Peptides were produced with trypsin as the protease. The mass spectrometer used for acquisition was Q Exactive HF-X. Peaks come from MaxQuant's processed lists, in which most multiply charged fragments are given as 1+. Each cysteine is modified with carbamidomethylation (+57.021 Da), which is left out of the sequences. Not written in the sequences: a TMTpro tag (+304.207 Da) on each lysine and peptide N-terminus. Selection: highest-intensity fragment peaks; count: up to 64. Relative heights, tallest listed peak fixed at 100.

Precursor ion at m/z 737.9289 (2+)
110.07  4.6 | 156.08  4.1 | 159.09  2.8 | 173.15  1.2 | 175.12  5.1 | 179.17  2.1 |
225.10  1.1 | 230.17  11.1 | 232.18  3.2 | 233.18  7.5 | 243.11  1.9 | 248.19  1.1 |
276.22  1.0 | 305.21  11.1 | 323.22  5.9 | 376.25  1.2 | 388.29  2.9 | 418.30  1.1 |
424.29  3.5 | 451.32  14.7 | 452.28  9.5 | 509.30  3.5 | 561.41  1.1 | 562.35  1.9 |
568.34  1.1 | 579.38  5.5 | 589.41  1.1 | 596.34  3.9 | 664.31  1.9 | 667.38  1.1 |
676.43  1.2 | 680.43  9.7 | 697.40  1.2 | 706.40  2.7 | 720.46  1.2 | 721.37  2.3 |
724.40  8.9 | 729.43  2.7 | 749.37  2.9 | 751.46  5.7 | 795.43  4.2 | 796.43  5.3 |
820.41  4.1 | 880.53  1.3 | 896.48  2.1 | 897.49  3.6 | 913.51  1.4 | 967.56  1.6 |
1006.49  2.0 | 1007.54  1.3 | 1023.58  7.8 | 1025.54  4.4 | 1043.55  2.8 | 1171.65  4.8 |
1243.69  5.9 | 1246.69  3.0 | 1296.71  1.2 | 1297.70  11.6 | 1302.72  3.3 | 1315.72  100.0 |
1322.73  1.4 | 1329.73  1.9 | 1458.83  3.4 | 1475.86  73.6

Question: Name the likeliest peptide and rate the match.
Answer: FGSQATQK
ID confidence: almost certain, 99%
Also possible: nothing close

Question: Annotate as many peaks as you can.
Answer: 451.32 y1, 579.38 y2, 680.43 y3, 751.46 y4, 1023.58 y7, 452.28 b1, 509.30 b2, 596.34 b3, 724.40 b4, 795.43 b5, 896.48 b6, 562.35 y2-NH3, 424.29 a1, 568.34 a3, 305.21 cleaved tag

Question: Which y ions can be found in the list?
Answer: y1, y2, y3, y4 and y7.

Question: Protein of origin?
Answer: ADP-ribosylation factor GTPase-activating protein 1 (ARFGAP1, A0A9F2KU54), residues 233 to 240.

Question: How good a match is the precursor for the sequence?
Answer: Taking 737.9291 as the calculated m/z, the error equals -0.3 ppm.